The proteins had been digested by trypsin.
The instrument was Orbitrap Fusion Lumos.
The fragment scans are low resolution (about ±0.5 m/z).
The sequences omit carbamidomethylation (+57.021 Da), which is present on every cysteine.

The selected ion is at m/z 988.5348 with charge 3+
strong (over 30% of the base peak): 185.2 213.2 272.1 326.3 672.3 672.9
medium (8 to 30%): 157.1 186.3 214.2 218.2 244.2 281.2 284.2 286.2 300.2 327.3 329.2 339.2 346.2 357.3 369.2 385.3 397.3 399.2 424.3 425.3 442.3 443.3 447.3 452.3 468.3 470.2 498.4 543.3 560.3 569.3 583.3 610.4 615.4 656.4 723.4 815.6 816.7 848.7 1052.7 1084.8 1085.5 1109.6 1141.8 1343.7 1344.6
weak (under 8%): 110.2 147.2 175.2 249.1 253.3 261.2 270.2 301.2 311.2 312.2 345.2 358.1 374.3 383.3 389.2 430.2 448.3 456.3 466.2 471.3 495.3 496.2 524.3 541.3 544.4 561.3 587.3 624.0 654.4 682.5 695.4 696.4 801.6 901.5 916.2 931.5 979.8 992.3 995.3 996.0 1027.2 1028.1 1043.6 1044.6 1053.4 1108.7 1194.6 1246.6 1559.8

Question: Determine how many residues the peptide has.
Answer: 29 residues.

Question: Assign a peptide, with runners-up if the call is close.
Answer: LVLADGLIDASAQHPELIIDM(ox)ATLTGAAK, 0.85 / LVLADGLIDASAQHPQLIIDM(ox)ATLTGAAK selected as M+1, 0.05
Another sequence also explains some of the peaks.

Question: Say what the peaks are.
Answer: 110.2 imm(H), 147.2 y1, 185.2 a2, 213.2 b2, 218.2 y2, 272.1 y3-NH3, 326.3 b3, 329.2 y4-NH3, 346.2 y4, 397.3 b4, 447.3 y5, 448.3 y5 iso1, 543.3 y6-NH3, 544.4 y6-NH3 iso1, 560.3 y6, 569.3 b6, 682.5 b7, 992.3 y19++, 1085.5 y21++, 1141.8 y22++, 1559.8 y15

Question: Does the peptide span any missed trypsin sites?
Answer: Zero.

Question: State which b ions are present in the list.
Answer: b2, b3, b4, b6 and b7.

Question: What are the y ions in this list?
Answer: y1, y2, y4, y5, y6, y15, y19, y21 and y22.